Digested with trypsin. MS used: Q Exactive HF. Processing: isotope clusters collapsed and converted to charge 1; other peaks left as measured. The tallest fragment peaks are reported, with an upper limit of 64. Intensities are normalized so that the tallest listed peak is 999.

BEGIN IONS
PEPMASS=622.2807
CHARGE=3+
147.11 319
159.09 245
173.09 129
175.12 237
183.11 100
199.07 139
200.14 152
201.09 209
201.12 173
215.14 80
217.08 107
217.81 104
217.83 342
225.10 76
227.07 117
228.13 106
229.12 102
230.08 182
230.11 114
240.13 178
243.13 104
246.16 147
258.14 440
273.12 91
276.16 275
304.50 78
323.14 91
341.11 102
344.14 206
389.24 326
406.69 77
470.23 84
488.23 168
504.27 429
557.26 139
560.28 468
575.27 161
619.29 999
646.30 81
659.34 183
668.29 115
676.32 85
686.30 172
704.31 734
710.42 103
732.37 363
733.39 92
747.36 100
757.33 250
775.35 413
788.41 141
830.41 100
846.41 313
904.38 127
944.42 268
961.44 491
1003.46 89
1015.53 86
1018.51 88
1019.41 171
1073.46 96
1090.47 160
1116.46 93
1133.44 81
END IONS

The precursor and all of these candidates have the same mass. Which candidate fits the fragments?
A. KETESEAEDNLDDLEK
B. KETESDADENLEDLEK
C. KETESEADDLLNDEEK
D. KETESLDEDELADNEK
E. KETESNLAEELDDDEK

A: KETESEAEDNLDDLEK. b and y ions matched in the spectrum: 17 for A, 7 for B, 9 for C, 5 for D and 5 for E.

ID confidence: 99%
Fragment assignments:
147.11 → y1
173.09 → int(EA-CO)
199.07 → int(ES-H2O)
200.14 → int(NL-CO)
201.09 → int(EA)
201.12 → int(LD-CO)
215.14 → int(LE-CO)
217.08 → int(ES)
228.13 → int(NL)
229.12 → int(LD)
230.08 → int(DN)
240.13 → b2-H2O
243.13 → int(LE)
258.14 → b2
276.16 → y2
344.14 → b6-NH3++
389.24 → y3
470.23 → b4-H2O
488.23 → b4
504.27 → y4
557.26 → b5-H2O
575.27 → b5
619.29 → y5
686.30 → b6-H2O
704.31 → b6
732.37 → y6
757.33 → b7-H2O
775.35 → b7
846.41 → y7
904.38 → b8
944.42 → y8-NH3
961.44 → y8
1019.41 → b9
1073.46 → y9-NH3
1090.47 → y9
1133.44 → b10